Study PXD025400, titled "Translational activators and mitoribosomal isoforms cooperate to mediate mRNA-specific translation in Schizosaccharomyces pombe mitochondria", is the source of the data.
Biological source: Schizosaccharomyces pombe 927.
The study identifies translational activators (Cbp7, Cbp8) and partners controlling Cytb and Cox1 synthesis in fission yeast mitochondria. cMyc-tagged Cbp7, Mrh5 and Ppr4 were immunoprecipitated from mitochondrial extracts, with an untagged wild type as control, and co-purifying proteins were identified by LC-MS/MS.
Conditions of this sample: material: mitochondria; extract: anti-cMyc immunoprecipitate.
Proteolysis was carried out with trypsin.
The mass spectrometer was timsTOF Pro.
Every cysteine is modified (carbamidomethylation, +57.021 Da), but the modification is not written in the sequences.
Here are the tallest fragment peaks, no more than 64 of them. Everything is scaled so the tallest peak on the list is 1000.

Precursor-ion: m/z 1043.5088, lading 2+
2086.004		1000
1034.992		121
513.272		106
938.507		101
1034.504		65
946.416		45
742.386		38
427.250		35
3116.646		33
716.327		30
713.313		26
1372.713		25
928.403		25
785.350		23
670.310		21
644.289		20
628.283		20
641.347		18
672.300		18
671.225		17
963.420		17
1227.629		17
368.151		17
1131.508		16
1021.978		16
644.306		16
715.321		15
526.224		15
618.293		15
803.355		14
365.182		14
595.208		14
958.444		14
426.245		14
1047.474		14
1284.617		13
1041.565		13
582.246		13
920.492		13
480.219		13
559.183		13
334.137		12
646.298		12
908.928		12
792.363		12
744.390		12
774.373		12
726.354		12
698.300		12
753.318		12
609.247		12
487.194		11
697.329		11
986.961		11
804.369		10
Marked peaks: y4 426.25 | y5 513.27 | y6 641.35 | b6 644.29 | b7-H2O 697.33 | b7-NH3 698.30 | b7 715.32 | y7 742.39 | y9-H2O 920.49 | b10-H2O 928.40 | y9 938.51 | b10 946.42 | y19 2+ 958.44 | y20 2+ 986.96 | parent-H2O 2+ 1034.50 | parent-NH3 2+ 1034.99 | b11 1047.47 | y12 1227.63 | parent 2086.00
Peptide: LGTENEASGSTTPVTQSGPPR - almost certain, 99%
Mods: none | Molecular formula: C85H140N26O35 | Calculated monoisotopic mass: 2084.9974 Da | Precursor mass error: +2.7 ppm | Cleavages seen: 12 of 20 | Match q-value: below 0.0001 | Order not fixed by the main ion series: T3-E6, S8-G9, P13-V14, G18-R21